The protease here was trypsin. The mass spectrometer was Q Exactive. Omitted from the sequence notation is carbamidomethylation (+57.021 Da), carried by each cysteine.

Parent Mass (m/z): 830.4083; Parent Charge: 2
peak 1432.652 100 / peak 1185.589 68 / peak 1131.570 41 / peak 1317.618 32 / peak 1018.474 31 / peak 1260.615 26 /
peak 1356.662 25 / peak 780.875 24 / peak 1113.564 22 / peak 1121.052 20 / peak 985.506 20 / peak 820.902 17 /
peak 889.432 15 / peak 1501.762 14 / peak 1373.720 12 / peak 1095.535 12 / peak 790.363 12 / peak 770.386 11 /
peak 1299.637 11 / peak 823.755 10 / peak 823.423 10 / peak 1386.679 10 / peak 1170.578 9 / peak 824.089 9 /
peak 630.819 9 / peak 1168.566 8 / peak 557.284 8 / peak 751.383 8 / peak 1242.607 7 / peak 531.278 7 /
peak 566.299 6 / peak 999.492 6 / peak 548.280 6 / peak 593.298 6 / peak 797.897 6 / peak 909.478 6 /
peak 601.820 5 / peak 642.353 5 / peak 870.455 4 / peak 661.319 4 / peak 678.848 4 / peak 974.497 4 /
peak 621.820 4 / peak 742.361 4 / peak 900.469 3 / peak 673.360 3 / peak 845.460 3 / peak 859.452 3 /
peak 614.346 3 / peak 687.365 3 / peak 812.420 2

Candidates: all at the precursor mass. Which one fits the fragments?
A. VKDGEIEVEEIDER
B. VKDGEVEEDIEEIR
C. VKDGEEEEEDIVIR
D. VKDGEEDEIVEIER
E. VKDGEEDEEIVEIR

Option A, VKDGEIEVEEIDER. Matched b and y ions stand at 13 for A, 5 for B, 5 for C, 6 for D and 5 for E.

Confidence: firm
Fragment matches:
557.284,y9-H2O 2+
642.353,b6
661.319,y5
780.875,y13 2+
790.363,y6
870.455,b8
889.432,y7
999.492,b9
1018.474,y8
1113.564,y9-H2O
1131.570,y9
1242.607,y10-H2O
1260.615,y10
1299.637,y11-H2O
1317.618,y11
1356.662,b12
1432.652,y12